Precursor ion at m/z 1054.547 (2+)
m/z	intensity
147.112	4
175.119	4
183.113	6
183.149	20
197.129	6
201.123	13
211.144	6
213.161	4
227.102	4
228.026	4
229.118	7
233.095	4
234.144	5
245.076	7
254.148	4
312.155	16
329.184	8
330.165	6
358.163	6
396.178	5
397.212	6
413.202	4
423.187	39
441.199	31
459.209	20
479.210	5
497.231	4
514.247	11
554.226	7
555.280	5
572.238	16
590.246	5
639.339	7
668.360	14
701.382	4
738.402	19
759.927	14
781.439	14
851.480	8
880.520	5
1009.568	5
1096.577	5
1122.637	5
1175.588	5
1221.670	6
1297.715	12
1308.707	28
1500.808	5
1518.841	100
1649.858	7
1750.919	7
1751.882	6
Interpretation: EDLTMPISEQLIVELYSK (confidence 0.99)
Calculated monoisotopic mass: 2107.0759 Da
Share of listed intensity explained: 68%
Bond coverage: 12 of 17
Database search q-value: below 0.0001
Taxon: Myxococcus xanthus
Residues whose order the peaks leave open: E1-D2, P6-I7, E9-L11, E14-L15
Ions assigned: 147.11: y1; 183.11: internal-IS-H2O; 183.15: internal-PI-CO; 201.12: internal-IS; 211.14: internal-PI; 213.16: internal-IV; 229.12: internal-DL; 233.10: internal-TM; 234.14: y2; 245.08: b2; 330.17: a3; 358.16: b3; 397.21: y3; 441.20: b4-H2O; 459.21: b4; 555.28: internal-PISEQ; 572.24: b5-H2O; 590.25: b5; 639.34: y5; 668.36: internal-PISEQL; 738.40: y6; 759.93: y13++; 851.48: y7; 1221.67: y10; 1308.71: y11; 1500.81: y13-H2O; 1518.84: y13; 1649.86: y14; 1750.92: y15

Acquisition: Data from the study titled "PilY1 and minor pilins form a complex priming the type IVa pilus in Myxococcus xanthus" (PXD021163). In terms of species, the sample is from Myxococcus xanthus DK 1622. Conditions of this sample: strain: DK1622 derivative. Digestion enzyme: trypsin. Instrument | Q Exactive.